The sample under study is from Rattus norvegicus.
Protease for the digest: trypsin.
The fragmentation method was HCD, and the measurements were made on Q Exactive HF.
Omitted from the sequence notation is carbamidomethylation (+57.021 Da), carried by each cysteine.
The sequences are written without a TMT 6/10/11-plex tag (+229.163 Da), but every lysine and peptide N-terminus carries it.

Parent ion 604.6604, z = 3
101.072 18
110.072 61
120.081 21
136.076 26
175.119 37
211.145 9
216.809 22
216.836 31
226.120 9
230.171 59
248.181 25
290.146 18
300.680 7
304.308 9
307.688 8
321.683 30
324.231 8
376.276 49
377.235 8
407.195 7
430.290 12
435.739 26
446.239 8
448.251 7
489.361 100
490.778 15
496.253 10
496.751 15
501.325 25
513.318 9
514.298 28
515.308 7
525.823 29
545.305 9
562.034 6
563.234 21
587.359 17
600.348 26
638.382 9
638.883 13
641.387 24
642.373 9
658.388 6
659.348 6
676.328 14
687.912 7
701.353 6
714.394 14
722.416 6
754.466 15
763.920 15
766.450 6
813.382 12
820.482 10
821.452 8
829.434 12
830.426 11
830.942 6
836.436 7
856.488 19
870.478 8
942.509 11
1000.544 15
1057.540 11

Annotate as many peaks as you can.
y1 at 175.119; y5 at 600.348; y5++ at 300.680; y6 at 714.394; y8 at 942.509; y9 at 1057.540; b1 at 377.235; b2 at 514.298; b3++ at 321.683; b5 at 870.478; b5++ at 435.739; imm Q at 101.072; imm H at 110.072; imm F at 120.081; cleaved tag at 230.171

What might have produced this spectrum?
1) FHQLDIDNPQSIR [secure]
Likely interfering peptide: VTPNLMDHLCGNGR, charge 3, m/z 604.97; its peaks: b2 at 430.290; y5 at 563.234; b4 at 641.387; b5 at 754.466; y7 at 813.382; b7 at 1000.544